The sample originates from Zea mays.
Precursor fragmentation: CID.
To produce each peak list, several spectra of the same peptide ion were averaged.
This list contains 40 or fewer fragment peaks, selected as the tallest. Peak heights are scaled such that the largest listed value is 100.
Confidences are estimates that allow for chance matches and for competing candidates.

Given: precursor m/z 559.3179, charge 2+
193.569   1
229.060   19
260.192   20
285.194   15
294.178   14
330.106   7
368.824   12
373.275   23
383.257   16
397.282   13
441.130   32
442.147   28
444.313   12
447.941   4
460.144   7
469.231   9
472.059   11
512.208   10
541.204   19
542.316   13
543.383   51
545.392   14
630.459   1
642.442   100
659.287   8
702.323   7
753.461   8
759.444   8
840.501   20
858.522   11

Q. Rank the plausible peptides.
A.
* QMSEVVALLK: 99%

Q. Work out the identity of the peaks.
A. 260.192 [y_2] | 373.275 [y_3] | 444.313 [y_4] | 543.383 [y_5] | 642.442 [y_6] | 858.522 [y_8] | 753.461 [y_7-H2O] | 840.501 [y_8-H2O] | 330.106 [b_3-NH3] | 383.257 [int(VVAL)] | 397.282 [int(VALL)]

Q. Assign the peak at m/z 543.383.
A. The signal at m/z 543.383 corresponds to y_5, namely the last 5 residues (VALLK), charge 1+.

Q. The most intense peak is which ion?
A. Ion y_6 is the peak at m/z 642.442: the last 6 residues (VVALLK), charge 1+.